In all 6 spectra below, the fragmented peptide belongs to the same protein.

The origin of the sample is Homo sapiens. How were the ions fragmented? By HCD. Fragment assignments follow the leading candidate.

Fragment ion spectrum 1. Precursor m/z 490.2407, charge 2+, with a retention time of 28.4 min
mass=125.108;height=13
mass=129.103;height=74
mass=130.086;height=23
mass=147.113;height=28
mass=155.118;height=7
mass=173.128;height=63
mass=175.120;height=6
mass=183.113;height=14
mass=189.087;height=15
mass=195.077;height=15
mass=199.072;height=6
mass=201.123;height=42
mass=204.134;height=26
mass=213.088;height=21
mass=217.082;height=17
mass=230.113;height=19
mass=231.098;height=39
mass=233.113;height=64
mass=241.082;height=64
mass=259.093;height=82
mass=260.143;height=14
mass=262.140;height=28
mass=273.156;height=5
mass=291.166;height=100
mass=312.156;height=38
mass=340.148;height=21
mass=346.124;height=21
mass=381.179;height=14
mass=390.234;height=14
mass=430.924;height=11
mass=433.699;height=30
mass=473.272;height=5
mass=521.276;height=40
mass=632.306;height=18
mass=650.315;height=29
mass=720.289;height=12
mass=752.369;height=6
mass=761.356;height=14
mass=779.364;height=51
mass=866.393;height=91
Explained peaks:
147.113	y1
262.140	y2
390.234	y3
521.276	y4
650.315	y5
779.364	y6
866.393	y7
433.699	y7^2
201.123	b2
129.103	y1-H2O
130.086	y1-NH3
632.306	y5-H2O
761.356	y6-H2O
381.179	y6-H2O^2
183.113	b2-H2O
312.156	b3-H2O
173.128	a2
189.087	internal-SE-CO
199.072	internal-SE-H2O
217.082	internal-SE
231.098	internal-EE-CO
241.082	internal-EE-H2O
259.093	internal-EE
260.143	internal-MK
346.124	internal-SEE
Candidates, best first: {"LSEEMKDK": "99%"}

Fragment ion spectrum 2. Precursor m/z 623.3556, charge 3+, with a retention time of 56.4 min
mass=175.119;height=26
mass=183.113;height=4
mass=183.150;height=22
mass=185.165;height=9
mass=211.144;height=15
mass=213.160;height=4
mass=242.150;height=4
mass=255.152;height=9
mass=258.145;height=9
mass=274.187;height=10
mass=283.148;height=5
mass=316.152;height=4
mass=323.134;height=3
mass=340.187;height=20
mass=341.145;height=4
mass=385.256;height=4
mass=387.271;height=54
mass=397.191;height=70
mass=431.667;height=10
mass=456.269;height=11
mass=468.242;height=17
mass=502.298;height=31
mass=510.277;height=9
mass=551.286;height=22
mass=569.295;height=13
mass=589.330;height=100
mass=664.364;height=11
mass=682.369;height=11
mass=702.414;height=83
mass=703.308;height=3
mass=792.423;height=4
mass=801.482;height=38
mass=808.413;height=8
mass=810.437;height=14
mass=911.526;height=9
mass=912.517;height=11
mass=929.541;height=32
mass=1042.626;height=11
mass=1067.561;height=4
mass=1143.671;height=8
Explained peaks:
175.119	y1
274.187	y2
387.271	y3
502.298	y4
589.330	y5
702.414	y6
801.482	y7
929.541	y8
1042.626	y9
1143.671	y10
258.145	b3
911.526	y8-H2O
912.517	y8-NH3
456.269	y8-H2O^2
808.413	b8-H2O
183.150	internal-IP-CO
185.165	internal-VL-CO
211.144	internal-IP
213.160	internal-VL
242.150	internal-LQ
316.152	internal-LSD
340.187	internal-PLE
468.242	internal-PLEQ
569.295	internal-PLEQT
Candidates, best first: {"SGIPLEQTLQVLSDLVR": "99%"}

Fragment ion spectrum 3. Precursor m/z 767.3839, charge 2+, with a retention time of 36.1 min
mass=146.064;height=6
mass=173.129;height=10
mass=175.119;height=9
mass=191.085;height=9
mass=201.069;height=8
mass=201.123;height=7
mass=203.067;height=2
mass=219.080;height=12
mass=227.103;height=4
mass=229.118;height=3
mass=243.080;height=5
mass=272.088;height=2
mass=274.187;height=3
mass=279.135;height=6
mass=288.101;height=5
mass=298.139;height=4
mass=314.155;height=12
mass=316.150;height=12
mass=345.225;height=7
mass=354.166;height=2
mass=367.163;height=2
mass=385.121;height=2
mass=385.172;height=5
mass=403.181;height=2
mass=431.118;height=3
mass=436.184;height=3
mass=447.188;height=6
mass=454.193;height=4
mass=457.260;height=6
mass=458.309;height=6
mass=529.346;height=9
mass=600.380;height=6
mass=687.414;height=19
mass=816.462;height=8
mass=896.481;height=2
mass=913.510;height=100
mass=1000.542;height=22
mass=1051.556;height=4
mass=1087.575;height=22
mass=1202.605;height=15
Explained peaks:
175.119	y1
274.187	y2
345.225	y3
458.309	y4
529.346	y5
600.380	y6
687.414	y7
816.462	y8
913.510	y9
457.260	y9^2
1000.542	y10
1087.575	y11
1202.605	y12
219.080	b2
447.188	b4
896.481	y9-NH3
201.069	b2-H2O
314.155	b3-H2O
191.085	a2
173.129	internal-SL-CO
201.123	internal-SL
203.067	internal-DS
227.103	internal-PE
229.118	internal-LD
298.139	internal-SLD-H2O
316.150	internal-SLD
385.172	internal-PESA
403.181	internal-SLDS
Candidates, best first: {"MSLDSSPESAALAVR": "99%"}

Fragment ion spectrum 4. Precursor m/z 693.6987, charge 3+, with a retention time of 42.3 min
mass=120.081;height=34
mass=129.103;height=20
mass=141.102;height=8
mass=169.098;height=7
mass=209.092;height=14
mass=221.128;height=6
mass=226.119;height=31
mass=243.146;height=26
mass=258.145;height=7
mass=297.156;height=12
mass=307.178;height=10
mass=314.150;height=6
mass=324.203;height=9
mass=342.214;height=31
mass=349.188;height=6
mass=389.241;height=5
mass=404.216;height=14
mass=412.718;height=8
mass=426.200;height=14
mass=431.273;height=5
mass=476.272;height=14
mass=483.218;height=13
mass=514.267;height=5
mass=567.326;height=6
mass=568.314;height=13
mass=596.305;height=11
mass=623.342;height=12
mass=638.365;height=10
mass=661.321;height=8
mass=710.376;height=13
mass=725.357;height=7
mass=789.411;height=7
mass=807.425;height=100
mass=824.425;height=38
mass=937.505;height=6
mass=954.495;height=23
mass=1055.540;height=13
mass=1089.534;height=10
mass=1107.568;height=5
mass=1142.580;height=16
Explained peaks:
389.241	y3
476.272	y4
623.342	y5
710.376	y6
807.425	y7
404.216	y7^2
954.495	y8
1055.540	y9
1142.580	y10
243.146	b2
342.214	b3
567.326	b6
638.365	b7
824.425	b9
412.718	b9^2
937.505	b10
129.103	y1-H2O
258.145	y2-H2O
789.411	y7-H2O
226.119	b2-NH3
324.203	b3-H2O
1107.568	b12-H2O
141.102	internal-PA-CO
169.098	internal-PA
297.156	internal-PAGA
426.200	internal-PAGAE
483.218	internal-PAGAEG
661.321	internal-PSFSLE
120.081	imm F
Candidates, best first: {"NKVPAGAEGLSTFPSFSLEK": "99%"}

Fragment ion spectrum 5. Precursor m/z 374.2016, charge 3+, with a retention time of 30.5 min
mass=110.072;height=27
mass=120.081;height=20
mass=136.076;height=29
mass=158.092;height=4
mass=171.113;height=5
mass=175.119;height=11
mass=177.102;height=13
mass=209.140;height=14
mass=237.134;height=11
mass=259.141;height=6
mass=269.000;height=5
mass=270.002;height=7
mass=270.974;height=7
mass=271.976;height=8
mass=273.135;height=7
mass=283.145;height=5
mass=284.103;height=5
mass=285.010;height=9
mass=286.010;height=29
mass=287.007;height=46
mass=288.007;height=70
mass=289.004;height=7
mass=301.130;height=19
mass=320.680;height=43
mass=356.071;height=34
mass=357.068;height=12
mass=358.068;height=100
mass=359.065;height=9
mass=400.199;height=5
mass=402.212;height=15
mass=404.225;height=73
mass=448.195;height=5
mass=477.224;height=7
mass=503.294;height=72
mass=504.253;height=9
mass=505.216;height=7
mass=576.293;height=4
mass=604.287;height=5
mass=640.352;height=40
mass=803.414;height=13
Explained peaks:
175.119	y1
404.225	y4
503.294	y5
640.352	y6
320.680	y6^2
803.414	y7
402.212	y7^2
504.253	y9^2
171.113	b2
158.092	y1-NH3
259.141	y2-NH3
209.140	internal-HV-CO
237.134	internal-HV
273.135	internal-YH-CO
301.130	internal-YH
400.199	internal-YHV
448.195	internal-FYH
505.216	internal-GFYH
110.072	imm H
120.081	imm F
136.076	imm Y
Candidates, best first: {"LGFYHVGATR": "99%"}

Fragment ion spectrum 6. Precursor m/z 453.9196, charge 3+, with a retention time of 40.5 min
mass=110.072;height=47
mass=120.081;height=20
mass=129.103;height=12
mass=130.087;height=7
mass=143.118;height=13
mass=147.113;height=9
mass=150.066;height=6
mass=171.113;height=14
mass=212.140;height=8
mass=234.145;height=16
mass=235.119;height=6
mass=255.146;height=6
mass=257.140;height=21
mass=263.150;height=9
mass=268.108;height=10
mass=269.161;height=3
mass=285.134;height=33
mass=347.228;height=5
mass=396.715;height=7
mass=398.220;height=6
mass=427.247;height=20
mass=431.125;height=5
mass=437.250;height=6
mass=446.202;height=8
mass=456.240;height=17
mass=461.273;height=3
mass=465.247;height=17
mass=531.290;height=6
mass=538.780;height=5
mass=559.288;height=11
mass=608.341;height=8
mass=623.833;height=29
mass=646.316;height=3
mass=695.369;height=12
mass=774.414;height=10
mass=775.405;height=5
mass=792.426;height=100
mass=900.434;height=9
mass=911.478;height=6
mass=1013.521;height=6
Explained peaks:
147.113	y1
234.145	y2
347.228	y3
461.273	y4
608.341	y5
695.369	y6
792.426	y7
396.715	y7^2
465.247	y8^2
538.780	y9^2
623.833	y11^2
171.113	b2
1013.521	b9
129.103	y1-H2O
130.087	y1-NH3
774.414	y7-H2O
775.405	y7-NH3
911.478	y8-H2O
456.240	y8-H2O^2
143.118	a2
235.119	internal-HP
257.140	internal-FH-CO
285.134	internal-FH
398.220	internal-IFH
446.202	internal-PSFN
559.288	internal-PSFNL
646.316	internal-PSFNLS
110.072	imm H
120.081	imm F
Candidates, best first: {"IGIFHPSFNLSK": "99%"}

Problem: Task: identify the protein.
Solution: 1-acylglycerol-3-phosphate O-acyltransferase PNPLA3 (PNPLA3, Q9NST1).

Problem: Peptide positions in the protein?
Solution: LGFYHVGATR (18-27), SGIPLEQTLQVLSDLVR (58-74), IGIFHPSFNLSK (81-92), MSLDSSPESAALAVR (281-295), LSEEMKDK (328-335), NKVPAGAEGLSTFPSFSLEK (460-479).

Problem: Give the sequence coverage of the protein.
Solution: Coverage = 82/481 residues = 17%.